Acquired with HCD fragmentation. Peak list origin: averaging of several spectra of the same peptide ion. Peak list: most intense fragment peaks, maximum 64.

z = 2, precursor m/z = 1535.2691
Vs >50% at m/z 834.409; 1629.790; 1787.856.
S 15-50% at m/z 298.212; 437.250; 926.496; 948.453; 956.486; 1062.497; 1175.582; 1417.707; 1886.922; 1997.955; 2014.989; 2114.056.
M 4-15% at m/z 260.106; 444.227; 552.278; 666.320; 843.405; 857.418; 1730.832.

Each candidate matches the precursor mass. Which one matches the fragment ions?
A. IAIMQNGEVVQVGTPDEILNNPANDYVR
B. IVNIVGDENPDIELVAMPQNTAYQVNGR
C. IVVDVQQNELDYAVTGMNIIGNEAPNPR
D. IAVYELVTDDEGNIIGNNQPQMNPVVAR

Candidate A.

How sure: 0.99
Fragment matches:
y16 1787.86
y14 1629.79
y7 834.41
y3 437.25
y17 1886.92
y19 2114.06
y18 2014.99
y8 948.45
y12 1417.71
y10 1175.58
y18-NH3 1997.96
y9 1062.50
b9 956.49
b3 298.21
y15 1730.83
b8 857.42
y5 666.32
internal MQ 260.11
internal AIMQ 444.23
y4 552.28